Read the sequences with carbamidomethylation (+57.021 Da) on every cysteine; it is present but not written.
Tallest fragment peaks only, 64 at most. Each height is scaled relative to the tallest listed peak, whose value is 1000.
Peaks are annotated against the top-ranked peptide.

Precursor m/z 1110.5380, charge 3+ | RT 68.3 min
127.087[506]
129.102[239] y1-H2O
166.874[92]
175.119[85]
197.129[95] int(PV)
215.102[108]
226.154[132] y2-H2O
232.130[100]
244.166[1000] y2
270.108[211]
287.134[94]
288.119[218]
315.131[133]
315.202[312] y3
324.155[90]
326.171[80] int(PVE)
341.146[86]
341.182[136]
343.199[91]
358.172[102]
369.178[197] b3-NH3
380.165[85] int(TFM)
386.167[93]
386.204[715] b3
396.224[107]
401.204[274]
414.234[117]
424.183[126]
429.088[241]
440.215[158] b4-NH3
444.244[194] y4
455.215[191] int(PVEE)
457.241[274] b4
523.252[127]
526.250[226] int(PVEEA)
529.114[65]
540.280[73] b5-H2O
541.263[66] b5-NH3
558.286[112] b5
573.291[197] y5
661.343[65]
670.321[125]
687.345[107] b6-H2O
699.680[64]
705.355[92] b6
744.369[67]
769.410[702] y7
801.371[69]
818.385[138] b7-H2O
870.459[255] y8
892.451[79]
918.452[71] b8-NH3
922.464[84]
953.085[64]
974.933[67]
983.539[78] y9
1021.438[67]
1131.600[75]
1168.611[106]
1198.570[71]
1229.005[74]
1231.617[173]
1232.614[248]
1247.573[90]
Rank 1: [+43.0058]-VDKATFMVGSYGPRPEEYEFLTPVEEAPK - 0.90
Formula: C151H225N35O48S; Calculated monoisotopic mass: 3328.5962 Da; Explained intensity: 55%; Taxon: Homo sapiens; Neutral mass: 3328.592 Da

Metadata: Source organism: Homo sapiens. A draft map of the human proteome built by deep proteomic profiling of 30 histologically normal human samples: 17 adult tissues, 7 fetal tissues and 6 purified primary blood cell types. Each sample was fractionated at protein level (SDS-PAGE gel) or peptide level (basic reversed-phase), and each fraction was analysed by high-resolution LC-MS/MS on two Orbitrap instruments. Conditions of this sample: clinical group: histologically normal; time: adult; material: monocytes; extract: SDS-PAGE gel protein fractionation; method: gel fractionation, LTQ Orbitrap Velos; fraction: 02. enzyme=trypsin. Fragmentation = HCD.